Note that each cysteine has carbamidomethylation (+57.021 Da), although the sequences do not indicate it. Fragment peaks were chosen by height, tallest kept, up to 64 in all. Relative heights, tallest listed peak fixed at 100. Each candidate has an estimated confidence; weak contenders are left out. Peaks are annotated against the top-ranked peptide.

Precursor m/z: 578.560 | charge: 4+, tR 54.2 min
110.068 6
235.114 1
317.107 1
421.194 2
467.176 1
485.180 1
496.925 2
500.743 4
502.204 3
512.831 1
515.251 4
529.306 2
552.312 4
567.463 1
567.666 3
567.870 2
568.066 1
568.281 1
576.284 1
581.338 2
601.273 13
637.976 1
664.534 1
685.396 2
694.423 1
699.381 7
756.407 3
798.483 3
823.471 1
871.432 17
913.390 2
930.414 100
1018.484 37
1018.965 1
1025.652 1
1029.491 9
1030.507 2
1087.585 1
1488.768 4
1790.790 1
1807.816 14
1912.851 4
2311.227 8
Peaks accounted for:
mz,ion
529.306,y5
1488.768,y14
496.925,y14^3
581.338,b6
694.423,b7
823.471,b8
552.312,b11-17^2
2311.227,p
Ranked matches:
* KGPINAIEPSLGFPSHHGPDLK: 0.60
* something unlisted: 0.40

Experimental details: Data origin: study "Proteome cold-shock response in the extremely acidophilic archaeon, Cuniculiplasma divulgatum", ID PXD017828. Taxonomy: Cuniculiplasma divulgatum. Cells bead-beaten in ammonium bicarbonate with protease inhibitors; RapiGest denaturation, DTT/iodoacetamide, overnight trypsin digestion; glycophosphorylase B standard spiked; nanoACQUITY UPLC with SYNAPT G2-Si label-free quantification. Sample conditions: strain: S5 (JCM 30642T); material: cells; medium: modified DSMZ medium 88. Digestion: trypsin.